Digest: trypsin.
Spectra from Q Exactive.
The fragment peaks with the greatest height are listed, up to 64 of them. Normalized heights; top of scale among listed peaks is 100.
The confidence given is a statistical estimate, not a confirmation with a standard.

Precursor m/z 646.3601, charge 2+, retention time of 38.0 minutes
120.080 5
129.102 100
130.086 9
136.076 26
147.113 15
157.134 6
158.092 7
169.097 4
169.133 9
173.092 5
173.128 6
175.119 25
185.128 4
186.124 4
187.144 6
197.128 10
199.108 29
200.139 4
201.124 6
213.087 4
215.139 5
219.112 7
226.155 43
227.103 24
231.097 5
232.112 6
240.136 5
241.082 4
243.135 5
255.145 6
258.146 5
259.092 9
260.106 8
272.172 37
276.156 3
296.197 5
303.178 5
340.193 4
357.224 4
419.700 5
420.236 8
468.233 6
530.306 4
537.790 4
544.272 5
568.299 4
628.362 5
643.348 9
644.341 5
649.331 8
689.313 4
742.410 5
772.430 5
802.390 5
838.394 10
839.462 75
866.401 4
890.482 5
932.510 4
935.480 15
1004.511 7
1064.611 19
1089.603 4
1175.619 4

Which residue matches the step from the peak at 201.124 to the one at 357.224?
With a residue mass of 156.101, arginine (R) matches the gap of 156.100.

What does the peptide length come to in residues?
10 residues.

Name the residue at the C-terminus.
Arginine, written R.

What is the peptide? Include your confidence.
VTRYEIQNIR (0.99)

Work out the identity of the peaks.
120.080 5 ?
129.102 100 ?
130.086 9 ?
136.076 26 Y immonium
147.113 15 ?
157.134 6 ?
158.092 7 y1-NH3
169.097 4 ?
169.133 9 ?
173.092 5 ?
173.128 6 a2
175.119 25 y1
185.128 4 ?
186.124 4 ?
187.144 6 ?
197.128 10 ?
199.108 29 ?
200.139 4 ?
201.124 6 b2
213.087 4 ?
215.139 5 ?
219.112 7 ?
226.155 43 ?
227.103 24 ?
231.097 5 ?
232.112 6 ?
240.136 5 ?
241.082 4 ?
243.135 5 ?
255.145 6 ?
258.146 5 ?
259.092 9 ?
260.106 8 ?
272.172 37 ?
276.156 3 ?
296.197 5 ?
303.178 5 ?
340.193 4 b3-NH3
357.224 4 b3
419.700 5 ?
420.236 8 ?
468.233 6 ?
530.306 4 y4
537.790 4 y8-NH3²⁺
544.272 5 ?
568.299 4 ?
628.362 5 ?
643.348 9 ?
644.341 5 ?
649.331 8 b5
689.313 4 ?
742.410 5 ?
772.430 5 y6
802.390 5 ?
838.394 10 ?
839.462 75 ?
866.401 4 ?
890.482 5 b7
932.510 4 ?
935.480 15 ?
1004.511 7 b8
1064.611 19 ?
1089.603 4 ?
1175.619 4 y9-NH3